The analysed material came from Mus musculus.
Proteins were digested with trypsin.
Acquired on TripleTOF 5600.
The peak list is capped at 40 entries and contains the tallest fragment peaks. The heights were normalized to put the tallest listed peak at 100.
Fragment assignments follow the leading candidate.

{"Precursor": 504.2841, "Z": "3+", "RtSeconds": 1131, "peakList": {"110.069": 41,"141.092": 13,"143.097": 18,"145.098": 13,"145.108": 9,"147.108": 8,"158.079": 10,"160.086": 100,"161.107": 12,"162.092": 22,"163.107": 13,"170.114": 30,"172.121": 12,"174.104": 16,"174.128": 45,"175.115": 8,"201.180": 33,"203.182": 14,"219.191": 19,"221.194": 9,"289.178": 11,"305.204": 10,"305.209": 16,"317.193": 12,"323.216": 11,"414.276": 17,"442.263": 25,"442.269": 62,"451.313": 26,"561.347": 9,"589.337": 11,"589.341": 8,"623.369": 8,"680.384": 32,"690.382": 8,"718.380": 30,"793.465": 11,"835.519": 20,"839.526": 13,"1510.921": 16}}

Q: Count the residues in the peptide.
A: A total of 8 residues.

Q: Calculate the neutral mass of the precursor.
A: Neutral mass = 3 × (m/z − 1.00728) = 1509.830 Da.

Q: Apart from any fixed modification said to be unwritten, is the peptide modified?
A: Yes (an iTRAQ 8-plex tag on the N-terminus and an iTRAQ 8-plex tag on K8).

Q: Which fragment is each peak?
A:
- y1 +K(+304.21), 451.313
- y3 +GD, 623.369
- y4 +G, 680.384
- y5 +L, 793.465
- b1 +(+304.21)-H, 442.269
- b2 +F, 589.341
- b3 +E, 718.380
- a1, 414.276
- a2, 561.347
- a3, 690.382
- H immonium, 110.069
- intact tag, 305.209

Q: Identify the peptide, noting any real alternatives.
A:
1) (+304.21)-HFELGGDK(+304.21) (firm, 99%)

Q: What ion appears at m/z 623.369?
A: m/z 623.369 is identified as y3, representing the last 3 residues (GDK), charge 1+.

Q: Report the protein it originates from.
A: Large ribosomal subunit protein eL42 (Rpl36a, P83882), residues 90 to 97 (not unique: other genes encoding it, 1).

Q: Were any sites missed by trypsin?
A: No missed sites.

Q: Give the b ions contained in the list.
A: b1, b2 and b3.